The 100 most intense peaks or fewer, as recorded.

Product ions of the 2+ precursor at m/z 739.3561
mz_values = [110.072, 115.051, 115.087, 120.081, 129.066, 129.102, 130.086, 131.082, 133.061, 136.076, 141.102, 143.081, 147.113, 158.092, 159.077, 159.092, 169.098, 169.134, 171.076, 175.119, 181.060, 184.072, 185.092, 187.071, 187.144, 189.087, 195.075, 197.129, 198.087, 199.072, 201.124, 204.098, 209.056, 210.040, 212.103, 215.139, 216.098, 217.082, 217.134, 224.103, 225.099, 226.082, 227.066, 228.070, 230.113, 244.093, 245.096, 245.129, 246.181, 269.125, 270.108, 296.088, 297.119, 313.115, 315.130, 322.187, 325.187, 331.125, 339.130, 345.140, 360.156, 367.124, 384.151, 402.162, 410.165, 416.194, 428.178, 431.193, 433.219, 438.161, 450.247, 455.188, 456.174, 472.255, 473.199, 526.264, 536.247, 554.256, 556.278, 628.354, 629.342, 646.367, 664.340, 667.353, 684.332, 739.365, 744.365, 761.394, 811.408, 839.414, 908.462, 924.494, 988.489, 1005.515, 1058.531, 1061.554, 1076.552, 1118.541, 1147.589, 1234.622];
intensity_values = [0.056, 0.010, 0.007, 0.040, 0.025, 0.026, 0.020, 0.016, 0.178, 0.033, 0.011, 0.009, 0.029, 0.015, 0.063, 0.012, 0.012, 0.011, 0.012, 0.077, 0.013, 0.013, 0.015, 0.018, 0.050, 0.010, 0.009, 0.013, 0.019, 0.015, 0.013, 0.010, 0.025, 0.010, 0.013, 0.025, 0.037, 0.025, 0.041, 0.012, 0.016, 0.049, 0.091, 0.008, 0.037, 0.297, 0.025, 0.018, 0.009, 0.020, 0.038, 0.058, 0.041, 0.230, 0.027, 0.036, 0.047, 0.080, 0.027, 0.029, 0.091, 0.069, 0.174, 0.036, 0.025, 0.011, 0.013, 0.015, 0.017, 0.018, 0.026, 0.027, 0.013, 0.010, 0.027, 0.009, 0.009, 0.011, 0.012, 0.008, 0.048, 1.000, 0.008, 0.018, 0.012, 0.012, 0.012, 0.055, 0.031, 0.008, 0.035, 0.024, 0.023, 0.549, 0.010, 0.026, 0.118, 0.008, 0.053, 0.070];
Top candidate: DQSAAPFDPVQFR (prob. 99%)
Formula: C66H96N18O21
Calculated monoisotopic mass: 1476.6997 Da
Precursor error: -1.4 ppm
Intensity explained: 75%
Bonds covered: 10 of 12
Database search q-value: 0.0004
Peak annotations:
646.367: y5
1005.515: y8
244.093: b2
313.115: b3-H2O
384.151: b4-H2O
1076.552: y9
227.066: b2-NH3
360.156: PFD internal
331.125: b3
175.119: y1
1234.622: y11
159.077: SA internal
761.394: y6
1147.589: y10
226.082: b2-H2O
629.342: y5-NH3
325.187: PVQ internal
217.134: PF-CO internal
120.081: immonium F
230.113: SAA internal
216.098: a2
402.162: b4
322.187: y2
908.462: y7
473.199: b5
455.188: b5-H2O
450.247: y3
245.096: b2 M+1
988.489: y8-NH3
245.129: PF internal
433.219: y3-NH3
131.082: SA-CO internal
431.193: APFD internal
158.092: y1-NH3
197.129: PV internal
456.174: b5-NH3
212.103: SAA-H2O internal
684.332: PFDPVQ internal
556.278: PFDPV internal
744.365: y6-NH3
169.098: AP internal
169.134: PV-CO internal
141.102: AP-CO internal
472.255: PVQF internal
143.081: AA internal
228.070: b2-NH3 M+1
115.087: AA-CO internal

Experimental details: Species listed for the study: Spodoptera frugiperda and Trichoplusia ni. Protease: trypsin. Fragment m/z values are singly charged equivalents where a charge could be assigned, and as recorded otherwise.